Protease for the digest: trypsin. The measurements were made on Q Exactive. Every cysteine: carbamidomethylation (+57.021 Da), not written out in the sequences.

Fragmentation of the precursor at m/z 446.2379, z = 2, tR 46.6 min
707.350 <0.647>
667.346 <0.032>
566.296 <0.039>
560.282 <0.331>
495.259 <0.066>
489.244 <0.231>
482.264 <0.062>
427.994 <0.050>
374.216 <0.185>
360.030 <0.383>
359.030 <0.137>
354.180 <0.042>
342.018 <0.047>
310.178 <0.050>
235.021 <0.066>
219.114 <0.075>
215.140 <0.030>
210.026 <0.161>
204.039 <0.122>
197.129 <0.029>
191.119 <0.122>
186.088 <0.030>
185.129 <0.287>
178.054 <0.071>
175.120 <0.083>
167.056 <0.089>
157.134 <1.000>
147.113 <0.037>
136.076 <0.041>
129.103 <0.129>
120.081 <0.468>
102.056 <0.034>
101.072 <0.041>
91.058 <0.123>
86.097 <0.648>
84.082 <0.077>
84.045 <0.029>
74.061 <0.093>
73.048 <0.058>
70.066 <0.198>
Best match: AIFADQAR
Confidence: near certain
Elemental formula: C39H62N12O12 | Calculated mass: 890.4610 Da | Precursor error: +0.3 ppm | Measured neutral mass: 890.461 Da | Stretches of unproven order: A1-I2, Q6-A7
Fragment ions: 84.045 (imm. Q-NH3), 86.097 (imm. L/I), 101.072 (imm. Q), 120.081 (imm. F), 157.134 (a2), 175.120 (y1), 185.129 (b2), 191.119 (internal FA-CO), 219.114 (internal FA), 354.180 (y6^2), 374.216 (y3), 489.244 (y4), 560.282 (y5), 707.350 (y6)